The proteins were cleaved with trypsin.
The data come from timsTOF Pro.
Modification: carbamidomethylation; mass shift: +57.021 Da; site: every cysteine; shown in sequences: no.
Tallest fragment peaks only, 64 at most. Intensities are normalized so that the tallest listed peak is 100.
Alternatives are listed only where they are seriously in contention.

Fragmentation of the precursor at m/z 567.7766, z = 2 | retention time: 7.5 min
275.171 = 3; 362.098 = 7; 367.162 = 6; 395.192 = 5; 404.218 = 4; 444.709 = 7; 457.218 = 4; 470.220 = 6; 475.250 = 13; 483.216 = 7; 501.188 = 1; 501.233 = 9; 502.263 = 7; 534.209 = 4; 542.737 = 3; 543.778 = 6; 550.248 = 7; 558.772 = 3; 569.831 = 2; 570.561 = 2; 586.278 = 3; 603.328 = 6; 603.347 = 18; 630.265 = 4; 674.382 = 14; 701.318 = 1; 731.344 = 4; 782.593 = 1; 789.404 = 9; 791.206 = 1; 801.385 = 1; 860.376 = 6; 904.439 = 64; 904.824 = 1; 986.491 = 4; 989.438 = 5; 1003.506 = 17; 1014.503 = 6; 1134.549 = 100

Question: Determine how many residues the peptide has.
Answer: The peptide is 11 residues long.

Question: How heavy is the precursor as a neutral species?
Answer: Result 1133.539 Da; calc: (m/z − 1.00728) × 2.

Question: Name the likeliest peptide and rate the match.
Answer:
1. MVN(deam)DAKAEAGK	99%

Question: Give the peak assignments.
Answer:
1134.55 → prec
904.44 → y9
603.35 → y6
1003.51 → y10
674.38 → y7
475.25 → y5
789.40 → y8
502.26 → y10^2
860.38 → b8
731.34 → b7
986.49 → y10-17
404.22 → y4
558.77 → prec-18^2
275.17 → y3

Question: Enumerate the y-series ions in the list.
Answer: y3, y4, y5, y6, y7, y8, y9 and y10.

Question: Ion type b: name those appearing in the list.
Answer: b7 and b8.

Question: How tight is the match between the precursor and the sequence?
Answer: Error in ppm: 0.0 (calculated m/z 567.7766).